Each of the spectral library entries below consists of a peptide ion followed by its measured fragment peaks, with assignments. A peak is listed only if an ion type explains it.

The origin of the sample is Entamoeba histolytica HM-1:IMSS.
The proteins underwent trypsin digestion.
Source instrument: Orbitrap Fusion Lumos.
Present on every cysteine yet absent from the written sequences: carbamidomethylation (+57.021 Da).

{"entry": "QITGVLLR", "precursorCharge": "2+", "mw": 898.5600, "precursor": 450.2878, "mass_to_charge": [101.071, 158.092, 159.076, 175.119, 187.144, 197.128, 214.155, 215.139, 224.139, 225.123, 242.149, 258.145, 271.177, 288.203, 326.171, 371.228, 383.193, 384.261, 401.287, 441.282, 500.355, 557.376, 658.423, 771.506], "height": [7, 4, 7, 26, 7, 30, 34, 3, 12, 4, 5, 6, 4, 11, 8, 3, 6, 3, 30, 33, 12, 46, 100, 7], "ann": ["a1", "y1-NH3", "int(TG)", "y1", "int(IT-CO)", "int(IT-H2O)", "a2", "int(IT)", "b2-H2O", "b2-NH3", "b2", "int(TGV)", "y2-NH3", "y2", "b3-NH3", "int(ITGV)", "b4-NH3", "y3-NH3", "y3", "parent-H2O++", "y4", "y5", "y6", "y7"]}
Probability: 0.99

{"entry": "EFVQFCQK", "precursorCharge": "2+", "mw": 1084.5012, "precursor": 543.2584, "mass_to_charge": [120.081, 129.102, 130.086, 133.043, 147.113, 200.139, 228.134, 249.123, 257.161, 258.145, 259.108, 275.171, 276.135, 277.118, 289.096, 308.106, 358.177, 375.203, 418.179, 435.202, 436.165, 565.246, 582.270, 693.302, 710.328, 809.396], "height": [63, 42, 16, 15, 28, 28, 36, 100, 10, 25, 23, 20, 6, 39, 14, 8, 14, 9, 7, 50, 15, 7, 84, 67, 57, 47], "ann": ["imm F", "y1-H2O", "y1-NH3", "imm C(cam)", "y1", "int(VQ-CO)", "int(VQ)", "a2", "y2-H2O", "y2-NH3", "b2-H2O", "y2", "int(QF)", "b2", "int(CQ)", "int(FC)", "b3-H2O", "int(FVQ)", "y3-NH3", "y3", "int(QFC)", "y4-NH3", "y4", "y5-NH3", "y5", "y6"]}
Probability: 0.99

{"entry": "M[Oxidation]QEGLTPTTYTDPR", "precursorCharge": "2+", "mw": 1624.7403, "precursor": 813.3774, "mass_to_charge": [175.119, 212.103, 255.145, 258.091, 259.075, 272.172, 276.101, 315.129, 341.146, 387.133, 388.116, 398.167, 405.144, 462.165, 511.251, 547.254, 575.249, 612.299, 651.311, 658.285, 676.297, 679.293, 752.355, 853.405, 932.443, 950.456, 1051.504, 1164.590, 1221.610, 1332.639, 1350.651], "height": [5, 3, 2, 2, 6, 100, 16, 1, 4, 1, 1, 2, 10, 7, 1, 5, 3, 1, 2, 2, 3, 4, 2, 2, 1, 37, 16, 3, 13, 1, 9], "ann": ["y1", "b2-CH4SO", "y2-NH3", "b2-H2O", "b2-NH3", "y2", "b2", "int(QEG)", "b3-CH4SO", "b3-H2O", "b3-NH3", "b4-CH4SO", "b3", "b4", "b5-CH4SO", "a5", "b5", "b6-CH4SO", "y5", "b6-H2O", "b6", "int(PTTYTD)", "y6", "y7", "y8-H2O", "y8", "y9", "y10", "y11", "y12-H2O", "y12"]}
Probability: 0.99

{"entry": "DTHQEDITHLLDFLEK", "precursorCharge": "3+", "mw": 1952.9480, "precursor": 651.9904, "mass_to_charge": [189.087, 258.145, 276.155, 354.141, 376.186, 482.198, 507.785, 530.230, 536.309, 539.235, 579.967, 580.300, 595.777, 611.243, 709.830, 726.269, 764.418, 783.370, 792.404, 800.912, 839.351, 869.447, 877.502, 922.388, 940.399, 1014.561], "height": [18, 52, 42, 27, 23, 24, 39, 19, 39, 49, 28, 41, 28, 22, 100, 54, 63, 17, 34, 22, 18, 16, 67, 42, 31, 32], "ann": ["a2", "y2-H2O", "y2", "b3", "int(LDF)", "b4", "y8++", "b9-H2O++", "y4", "b9++", "y14+++", "y14+++ isotope", "b10++", "b5", "b12++", "b6", "y6", "b13++", "y13-NH3++", "y13++", "b7", "y14++", "y7", "b8-H2O", "b8", "y8"]}
Probability: 0.99